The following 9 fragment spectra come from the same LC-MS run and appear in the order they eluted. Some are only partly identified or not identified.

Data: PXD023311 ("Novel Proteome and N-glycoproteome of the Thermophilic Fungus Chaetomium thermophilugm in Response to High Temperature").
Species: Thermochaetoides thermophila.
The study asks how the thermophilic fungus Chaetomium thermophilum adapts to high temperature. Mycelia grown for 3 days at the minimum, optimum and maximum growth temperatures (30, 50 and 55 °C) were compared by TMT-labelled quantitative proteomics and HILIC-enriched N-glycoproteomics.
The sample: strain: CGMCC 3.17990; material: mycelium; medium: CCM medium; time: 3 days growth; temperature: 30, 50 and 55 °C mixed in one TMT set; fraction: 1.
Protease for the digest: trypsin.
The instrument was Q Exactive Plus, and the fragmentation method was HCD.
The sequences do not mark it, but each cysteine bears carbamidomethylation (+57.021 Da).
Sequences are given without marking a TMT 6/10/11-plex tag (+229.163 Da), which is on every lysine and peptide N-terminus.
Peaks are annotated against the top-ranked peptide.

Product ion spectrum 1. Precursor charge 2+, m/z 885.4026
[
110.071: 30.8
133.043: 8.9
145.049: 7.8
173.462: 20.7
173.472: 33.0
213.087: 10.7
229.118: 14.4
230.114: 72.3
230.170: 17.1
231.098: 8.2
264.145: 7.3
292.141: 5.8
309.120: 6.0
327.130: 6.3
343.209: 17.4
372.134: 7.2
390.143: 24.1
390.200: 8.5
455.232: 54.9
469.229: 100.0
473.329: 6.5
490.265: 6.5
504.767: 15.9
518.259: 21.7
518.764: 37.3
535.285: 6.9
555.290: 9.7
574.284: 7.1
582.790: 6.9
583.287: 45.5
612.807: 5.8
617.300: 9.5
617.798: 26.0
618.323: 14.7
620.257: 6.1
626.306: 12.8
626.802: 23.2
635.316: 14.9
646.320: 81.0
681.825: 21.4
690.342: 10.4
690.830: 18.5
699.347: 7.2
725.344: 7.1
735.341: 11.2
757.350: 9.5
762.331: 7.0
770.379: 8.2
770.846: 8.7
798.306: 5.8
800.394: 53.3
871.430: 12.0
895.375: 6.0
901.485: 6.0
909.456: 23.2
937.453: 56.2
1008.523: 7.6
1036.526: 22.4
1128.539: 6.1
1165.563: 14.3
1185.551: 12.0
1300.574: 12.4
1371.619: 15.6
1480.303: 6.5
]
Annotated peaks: y2 at 230.11, y3 at 390.14, b1 at 390.20, b2 at 518.26, b3 at 646.32, b5 at 800.39, b6 at 937.45, b6++ at 469.23, b7 at 1036.53, b7++ at 518.76, b8 at 1165.56, b8++ at 583.29, b9++ at 626.80, b10++ at 690.83, b11++ at 770.85, y2-NH3 at 213.09, y3-H2O at 372.13, b8-H2O++ at 574.28, b9-H2O++ at 617.80, b10-H2O++ at 681.83, b11-NH3++ at 762.33, a2 at 490.27, a3 at 618.32, a6 at 909.46, a7 at 1008.52, int(VQ(+0.98)) at 229.12, int(PGH) at 292.14, immonium H at 110.07, immonium C(cam) at 133.04, whole tag at 230.17
First choice: CQQPGHVQ(+0.98)SQCPN (almost certain)
Calculated monoisotopic mass: 1768.7824 Da; Share of listed intensity explained: 67%; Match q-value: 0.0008; Observed mass: 1768.791 Da; Order not fixed by the main ion series: P4-G5, P12-N13

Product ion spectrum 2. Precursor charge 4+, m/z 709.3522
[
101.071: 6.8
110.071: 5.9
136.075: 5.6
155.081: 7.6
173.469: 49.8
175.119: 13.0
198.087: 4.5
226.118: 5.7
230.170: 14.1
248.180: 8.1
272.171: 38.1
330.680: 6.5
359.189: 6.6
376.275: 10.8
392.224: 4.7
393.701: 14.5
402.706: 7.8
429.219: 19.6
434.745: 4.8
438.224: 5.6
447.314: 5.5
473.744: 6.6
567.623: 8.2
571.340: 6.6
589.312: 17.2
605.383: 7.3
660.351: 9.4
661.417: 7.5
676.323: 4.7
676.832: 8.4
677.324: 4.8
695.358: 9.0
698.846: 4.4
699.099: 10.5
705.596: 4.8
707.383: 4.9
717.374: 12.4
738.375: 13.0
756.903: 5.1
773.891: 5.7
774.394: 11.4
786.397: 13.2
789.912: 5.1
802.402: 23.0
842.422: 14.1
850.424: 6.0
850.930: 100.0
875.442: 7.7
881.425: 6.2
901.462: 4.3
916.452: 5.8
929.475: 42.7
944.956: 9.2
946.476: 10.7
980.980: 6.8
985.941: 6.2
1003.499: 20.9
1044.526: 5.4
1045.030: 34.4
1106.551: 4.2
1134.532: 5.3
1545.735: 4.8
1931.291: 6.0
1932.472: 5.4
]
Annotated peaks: y1 at 175.12, y3 at 661.42, y11++ at 738.38, y12++ at 773.89, y13++ at 802.40, y14++ at 850.93, y14+++ at 567.62, y15++ at 916.45, y16++ at 944.96, b5 at 589.31, b6 at 660.35, b7 at 717.37, b9 at 875.44, b10 at 946.48, b11 at 1003.50, b12 at 1134.53, y14-NH3++ at 842.42, b8-H2O at 786.40, a12 at 1106.55, int(PGA) at 226.12, immonium Q at 101.07, whole tag at 230.17
First choice: GGSSAAGSAAGMPGASGNAQNQDKER (highly likely)
Calculated monoisotopic mass: 2833.3779 Da; Share of listed intensity explained: 43%; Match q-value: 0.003; Observed mass: 2833.380 Da; Order not fixed by the main ion series: G1-A5, S8-A9, S16-D23, K24-E25

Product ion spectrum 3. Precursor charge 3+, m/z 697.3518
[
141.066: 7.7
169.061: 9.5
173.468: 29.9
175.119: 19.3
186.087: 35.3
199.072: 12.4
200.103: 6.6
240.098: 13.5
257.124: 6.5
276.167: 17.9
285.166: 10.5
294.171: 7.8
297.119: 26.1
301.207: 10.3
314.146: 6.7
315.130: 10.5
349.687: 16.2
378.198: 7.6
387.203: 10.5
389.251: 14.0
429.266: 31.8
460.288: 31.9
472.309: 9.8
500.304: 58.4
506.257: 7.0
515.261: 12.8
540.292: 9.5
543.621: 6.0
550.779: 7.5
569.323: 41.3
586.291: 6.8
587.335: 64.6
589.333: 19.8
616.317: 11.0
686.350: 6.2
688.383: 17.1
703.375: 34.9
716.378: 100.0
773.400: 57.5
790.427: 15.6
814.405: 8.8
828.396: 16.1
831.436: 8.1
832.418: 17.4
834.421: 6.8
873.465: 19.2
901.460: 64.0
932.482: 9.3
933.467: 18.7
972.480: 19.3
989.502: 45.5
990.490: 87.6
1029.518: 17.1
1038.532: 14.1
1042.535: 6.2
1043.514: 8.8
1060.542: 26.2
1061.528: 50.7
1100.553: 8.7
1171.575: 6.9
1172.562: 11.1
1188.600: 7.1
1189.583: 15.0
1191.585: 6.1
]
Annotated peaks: y1 at 175.12, y2 at 276.17, y3 at 389.25, y4 at 460.29, y5 at 589.33, y6 at 703.38, y7 at 831.44, y8 at 932.48, y9 at 989.50, y10 at 1060.54, y11 at 1188.60, b1 at 301.21, b2 at 429.27, b3 at 500.30, b4 at 587.34, b5 at 716.38, b6 at 773.40, b7 at 901.46, b8 at 1029.52, b9 at 1100.55, y6-NH3 at 686.35, y7-NH3 at 814.41, y9-NH3 at 972.48, y10-H2O at 1042.54, y10-NH3 at 1043.51, y11-NH3 at 1171.58, y11-NH3++ at 586.29, b4-H2O at 569.32, a3 at 472.31, a5 at 688.38, a7 at 873.47, int(GQ) at 186.09, int(QA) at 200.10, int(QQ) at 257.12, int(EGQ-H2O) at 297.12, int(GQQ) at 314.15, int(EGQ) at 315.13
First choice: AQASEGQQAGTQNEALTR isolated at M+1 (more likely than not) or AQASEGQQAGTQ(+0.98)NEALTR (less likely)
Observed mass: 2089.034 Da (M+1 peak)

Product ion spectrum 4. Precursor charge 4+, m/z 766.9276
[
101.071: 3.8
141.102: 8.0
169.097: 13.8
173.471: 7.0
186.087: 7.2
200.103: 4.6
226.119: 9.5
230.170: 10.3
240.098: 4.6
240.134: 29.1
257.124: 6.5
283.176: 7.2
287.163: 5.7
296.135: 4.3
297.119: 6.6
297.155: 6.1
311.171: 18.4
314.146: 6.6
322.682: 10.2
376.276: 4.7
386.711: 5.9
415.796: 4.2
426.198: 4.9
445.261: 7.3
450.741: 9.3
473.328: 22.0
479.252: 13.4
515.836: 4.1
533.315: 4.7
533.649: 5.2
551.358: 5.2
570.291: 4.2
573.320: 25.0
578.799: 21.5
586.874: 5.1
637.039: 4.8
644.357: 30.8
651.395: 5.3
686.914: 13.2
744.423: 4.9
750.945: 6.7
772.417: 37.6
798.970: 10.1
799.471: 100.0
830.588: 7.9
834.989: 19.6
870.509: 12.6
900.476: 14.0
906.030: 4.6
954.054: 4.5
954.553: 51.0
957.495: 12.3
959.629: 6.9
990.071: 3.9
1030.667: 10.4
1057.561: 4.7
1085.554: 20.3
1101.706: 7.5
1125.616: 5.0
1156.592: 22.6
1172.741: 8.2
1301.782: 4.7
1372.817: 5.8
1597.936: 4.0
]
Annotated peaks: y1 at 376.28, y2 at 473.33, y3 at 830.59, y3++ at 415.80, y4 at 959.63, y5 at 1030.67, y5++ at 515.84, y6 at 1101.71, y6++ at 551.36, y7 at 1172.74, y7++ at 586.87, y8 at 1301.78, y8++ at 651.40, y9 at 1372.82, y9++ at 686.91, y10++ at 750.95, y11 at 1597.94, y11++ at 799.47, y11+++ at 533.32, y12++ at 834.99, y13++ at 870.51, y14++ at 906.03, y15++ at 954.55, y16++ at 990.07, b2 at 445.26, b3 at 573.32, b4 at 644.36, b5 at 772.42, b6 at 900.48, b7 at 957.50, b8 at 1085.55, b9 at 1156.59, a5 at 744.42, a8 at 1057.56, int(AP-CO) at 141.10, int(AP) at 169.10, int(QG) at 186.09, int(QA) at 200.10, int(PQ) at 226.12, int(APA) at 240.13, int(QQ) at 257.12, int(QAP) at 297.16, int(APAA) at 311.17, int(QQG) at 314.15, int(PQAE) at 426.20, immonium Q at 101.07, whole tag at 230.17, y11+++ isotope at 533.65
First choice: SQQAQQGQAPAAAPQAEAAAEKPK isolated at M+1 (almost certain)
Calculated monoisotopic mass: 3062.6717 Da; Share of listed intensity explained: 84%; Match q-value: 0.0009; Observed mass: 3063.681 Da (M+1 peak); Order not fixed by the main ion series: S1-Q2

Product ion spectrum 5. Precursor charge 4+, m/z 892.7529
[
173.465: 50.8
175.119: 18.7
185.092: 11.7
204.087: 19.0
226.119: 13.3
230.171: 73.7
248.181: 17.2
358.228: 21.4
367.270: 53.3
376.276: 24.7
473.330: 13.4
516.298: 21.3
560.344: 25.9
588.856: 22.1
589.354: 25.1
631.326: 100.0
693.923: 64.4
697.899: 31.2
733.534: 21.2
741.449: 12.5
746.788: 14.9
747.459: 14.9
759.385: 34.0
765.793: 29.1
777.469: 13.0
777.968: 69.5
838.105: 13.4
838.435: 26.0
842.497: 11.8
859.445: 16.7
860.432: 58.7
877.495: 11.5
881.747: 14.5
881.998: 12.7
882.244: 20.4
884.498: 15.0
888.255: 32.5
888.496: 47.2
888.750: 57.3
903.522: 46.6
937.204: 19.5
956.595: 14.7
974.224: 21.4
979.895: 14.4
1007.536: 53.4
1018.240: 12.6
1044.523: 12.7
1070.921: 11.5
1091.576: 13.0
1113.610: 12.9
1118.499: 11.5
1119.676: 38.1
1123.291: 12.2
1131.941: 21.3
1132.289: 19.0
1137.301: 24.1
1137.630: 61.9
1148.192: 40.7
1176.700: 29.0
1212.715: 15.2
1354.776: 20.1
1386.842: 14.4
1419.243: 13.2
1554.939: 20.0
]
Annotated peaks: y1 at 376.28, y2 at 733.53, y2++ at 367.27, y6 at 1119.68, y6++ at 560.34, y7 at 1176.70, y7++ at 588.86, y9 at 1386.84, y9++ at 693.92, y11 at 1554.94, y11++ at 777.97, y12++ at 956.60, y15+++ at 746.79, y16++ at 1148.19, y16+++ at 765.79, y20++ at 1354.78, y20+++ at 903.52, y21+++ at 937.20, y22+++ at 979.90, y23+++ at 1018.24, y25+++ at 1070.92, b1 at 358.23, b3 at 516.30, b4 at 631.33, b5 at 759.39, b6 at 860.43, b8 at 1044.52, b15++ at 1007.54, b17++ at 1091.58, parent-H2O++++ at 888.26, parent-NH3++++ at 888.50, int(PS) at 185.09, whole tag at 230.17, y7++ isotope at 589.35, parent-NH3++++ isotope at 888.75
First choice: QSAN(+0.98)QTPSTQGPTQKPAPIGPSSDKK (almost certain)
Calculated monoisotopic mass: 3566.9716 Da; Share of listed intensity explained: 68%; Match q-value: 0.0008; Observed mass: 3566.982 Da; Order not fixed by the main ion series: S2-A3, P7-S8, T9-Q10, P12-Q14, P16-A17, P18-I19, P21-D24

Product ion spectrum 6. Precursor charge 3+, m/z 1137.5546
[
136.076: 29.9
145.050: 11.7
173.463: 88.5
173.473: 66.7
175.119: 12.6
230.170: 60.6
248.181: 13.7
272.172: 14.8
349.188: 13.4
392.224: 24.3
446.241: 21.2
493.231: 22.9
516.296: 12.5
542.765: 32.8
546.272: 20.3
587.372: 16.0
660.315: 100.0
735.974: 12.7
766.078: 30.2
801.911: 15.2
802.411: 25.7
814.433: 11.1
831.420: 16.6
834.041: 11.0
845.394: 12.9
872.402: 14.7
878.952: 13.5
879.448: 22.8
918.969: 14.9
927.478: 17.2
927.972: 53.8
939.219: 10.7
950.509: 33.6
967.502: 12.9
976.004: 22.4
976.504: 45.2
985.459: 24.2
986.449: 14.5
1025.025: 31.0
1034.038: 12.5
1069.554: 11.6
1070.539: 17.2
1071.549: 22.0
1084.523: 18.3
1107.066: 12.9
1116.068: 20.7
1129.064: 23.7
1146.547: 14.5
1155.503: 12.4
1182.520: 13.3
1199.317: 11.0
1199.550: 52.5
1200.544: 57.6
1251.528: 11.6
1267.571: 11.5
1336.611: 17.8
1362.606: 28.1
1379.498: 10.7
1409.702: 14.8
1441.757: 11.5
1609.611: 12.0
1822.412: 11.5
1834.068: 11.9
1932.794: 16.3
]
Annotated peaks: y3 at 587.37, y11 at 1409.70, y13++ at 802.41, y15++ at 879.45, y16++ at 927.97, y17++ at 976.50, y18++ at 1025.03, b3 at 546.27, b4 at 660.32, b7 at 985.46, b8 at 1084.52, b9 at 1199.55, b10 at 1362.61, y8-H2O at 1070.54, y16-H2O++ at 918.97, y17-H2O++ at 967.50, b9-NH3 at 1182.52, int(PPPG) at 349.19, int(PPPPG) at 446.24, immonium Y at 136.08, whole tag at 230.17, y8-H2O isotope at 1071.55, b9 isotope at 1200.54
First choice: DSNNPNNVDYPPPPGPPPSHANSNN(+0.98)NKP (about even) or DSNNPNNVDYPPPPGPPPSHAN(+0.98)SNNNKP (less likely) or DSNNPNNVDYPPPPGPPPSHANSN(+0.98)NNKP (less likely)
Observed mass: 3409.642 Da

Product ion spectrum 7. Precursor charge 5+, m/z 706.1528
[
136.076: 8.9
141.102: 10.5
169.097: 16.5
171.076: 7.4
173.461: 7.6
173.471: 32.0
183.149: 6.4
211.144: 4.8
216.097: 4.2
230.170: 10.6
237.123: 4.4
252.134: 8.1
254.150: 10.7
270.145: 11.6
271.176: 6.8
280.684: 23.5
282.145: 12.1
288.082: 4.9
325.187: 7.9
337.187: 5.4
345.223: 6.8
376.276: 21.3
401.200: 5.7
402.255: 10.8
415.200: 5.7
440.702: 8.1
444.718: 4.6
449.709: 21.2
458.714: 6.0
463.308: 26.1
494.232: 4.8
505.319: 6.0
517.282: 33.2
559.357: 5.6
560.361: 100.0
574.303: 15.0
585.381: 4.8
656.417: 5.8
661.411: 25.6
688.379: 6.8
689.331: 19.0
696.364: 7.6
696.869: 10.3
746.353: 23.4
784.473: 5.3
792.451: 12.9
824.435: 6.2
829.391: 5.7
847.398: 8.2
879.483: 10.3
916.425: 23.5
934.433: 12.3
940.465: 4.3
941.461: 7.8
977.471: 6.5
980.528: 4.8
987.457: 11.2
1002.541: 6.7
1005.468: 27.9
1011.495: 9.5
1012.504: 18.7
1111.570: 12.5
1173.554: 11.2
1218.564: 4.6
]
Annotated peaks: y1 at 376.28, y2 at 463.31, y3 at 560.36, y3++ at 280.68, y4 at 661.41, y5 at 792.45, y6 at 879.48, y7 at 980.53, b2 at 402.26, b3 at 517.28, b4 at 574.30, b5 at 689.33, b6 at 746.35, b7 at 847.40, b8 at 934.43, b9 at 1005.47, b11 at 1173.55, b7-H2O at 829.39, b8-H2O at 916.43, b9-H2O at 987.46, a9 at 977.47, int(AP-CO) at 141.10, int(AP) at 169.10, int(PL-CO) at 183.15, int(PL) at 211.14, int(NT) at 216.10, int(PAT-H2O) at 252.13, int(PAT) at 270.15, int(N(+0.98)GN(+0.98)) at 288.08, int(PLN) at 325.19, int(APAP) at 337.19, immonium Y at 136.08, whole tag at 230.17
First choice: TAN(+0.98)GN(+0.98)GTSAPAPATYTVDSNTPLNTSMTPSK (almost certain)
Calculated monoisotopic mass: 3525.7187 Da; Share of listed intensity explained: 67%; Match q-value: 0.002; Observed mass: 3525.728 Da; Order not fixed by the main ion series: T1-A2, P10-A11, P12-N24

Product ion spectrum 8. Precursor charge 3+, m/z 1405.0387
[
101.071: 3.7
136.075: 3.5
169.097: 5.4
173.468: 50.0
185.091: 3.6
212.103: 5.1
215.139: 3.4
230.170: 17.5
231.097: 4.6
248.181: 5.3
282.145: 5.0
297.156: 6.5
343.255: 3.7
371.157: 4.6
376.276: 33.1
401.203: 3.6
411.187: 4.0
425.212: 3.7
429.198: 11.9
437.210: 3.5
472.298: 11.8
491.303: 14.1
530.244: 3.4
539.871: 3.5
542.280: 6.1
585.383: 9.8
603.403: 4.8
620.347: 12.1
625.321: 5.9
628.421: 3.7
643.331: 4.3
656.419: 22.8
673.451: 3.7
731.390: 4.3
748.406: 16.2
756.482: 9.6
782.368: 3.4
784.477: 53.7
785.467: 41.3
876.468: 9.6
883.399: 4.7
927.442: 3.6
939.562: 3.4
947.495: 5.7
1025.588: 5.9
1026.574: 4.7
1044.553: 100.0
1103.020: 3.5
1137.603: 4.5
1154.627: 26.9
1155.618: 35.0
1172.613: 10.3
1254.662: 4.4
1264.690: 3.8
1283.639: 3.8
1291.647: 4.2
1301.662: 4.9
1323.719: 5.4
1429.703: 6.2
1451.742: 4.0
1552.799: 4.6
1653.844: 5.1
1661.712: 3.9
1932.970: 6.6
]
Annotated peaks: y1 at 376.28, y2 at 491.30, y3 at 620.35, y4 at 748.41, y5 at 876.47, y6 at 947.50, y7 at 1044.55, y8 at 1172.61, y10 at 1429.70, b1 at 343.26, b2 at 472.30, b3 at 585.38, b4 at 656.42, b5 at 785.47, b8 at 1026.57, b9 at 1155.62, b11 at 1323.72, b12 at 1451.74, b13 at 1552.80, b14 at 1653.84, y4-NH3 at 731.39, y9-NH3 at 1283.64, b9-H2O at 1137.60, a4 at 628.42, int(PA) at 169.10, int(IT) at 215.14, int(TE) at 231.10, int(PAQ) at 297.16, int(Q(+0.98)PGS) at 371.16, int(TTPT) at 401.20, int(QQPA) at 425.21, int(PTTE) at 429.20, int(PTTEI) at 542.28, int(PTTEIT) at 643.33, immonium Q at 101.07, whole tag at 230.17
First choice: LELAQ(+0.98)PGSEPAQTTPTTEITTTQSAEQQPAQQEDK (about even) or LELAQPGSEPAQ(+0.98)TTPTTEITTTQSAEQQPAQQEDK (less likely)
Observed mass: 4212.094 Da

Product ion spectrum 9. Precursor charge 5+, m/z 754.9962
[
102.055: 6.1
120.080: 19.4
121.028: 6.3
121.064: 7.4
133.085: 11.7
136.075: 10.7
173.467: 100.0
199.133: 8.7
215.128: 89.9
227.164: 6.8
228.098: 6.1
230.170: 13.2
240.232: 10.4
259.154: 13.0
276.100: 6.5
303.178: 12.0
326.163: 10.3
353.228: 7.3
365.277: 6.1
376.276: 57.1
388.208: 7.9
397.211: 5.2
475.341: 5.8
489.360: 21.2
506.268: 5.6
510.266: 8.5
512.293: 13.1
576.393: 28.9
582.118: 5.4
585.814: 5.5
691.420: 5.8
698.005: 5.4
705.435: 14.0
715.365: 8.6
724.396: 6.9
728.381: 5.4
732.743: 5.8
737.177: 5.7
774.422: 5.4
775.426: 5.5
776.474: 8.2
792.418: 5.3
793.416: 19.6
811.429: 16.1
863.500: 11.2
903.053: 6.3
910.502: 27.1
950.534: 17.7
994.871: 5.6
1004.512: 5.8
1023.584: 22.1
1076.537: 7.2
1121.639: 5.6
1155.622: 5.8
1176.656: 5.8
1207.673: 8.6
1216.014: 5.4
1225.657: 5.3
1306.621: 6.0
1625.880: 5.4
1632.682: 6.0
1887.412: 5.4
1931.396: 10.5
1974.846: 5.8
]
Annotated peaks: y1 at 376.28, y2 at 489.36, y3 at 576.39, y4 at 705.44, y5 at 776.47, y6 at 863.50, y7 at 950.53, y10 at 1207.67, immonium E at 102.06, immonium F at 120.08, immonium Y at 136.08, whole tag at 230.17
First choice: YNLTSVLM(+15.99)AMGITDVFSSSANLSGISSAESLK isolated at M+3 (less likely) or YNLTSVLMAM(+15.99)GITDVFSSSANLSGISSAESLK isolated at M+3 (less likely) or YN(+0.98)LTSVLM(+15.99)AMGITDVFSSSANLSGISSAESLK isolated at M+2 (less likely) or YNLTSVLM(+15.99)AMGITDVFSSSAN(+0.98)LSGISSAESLK isolated at M+2 (less likely)
Observed mass: 3769.945 Da (M+3 peak)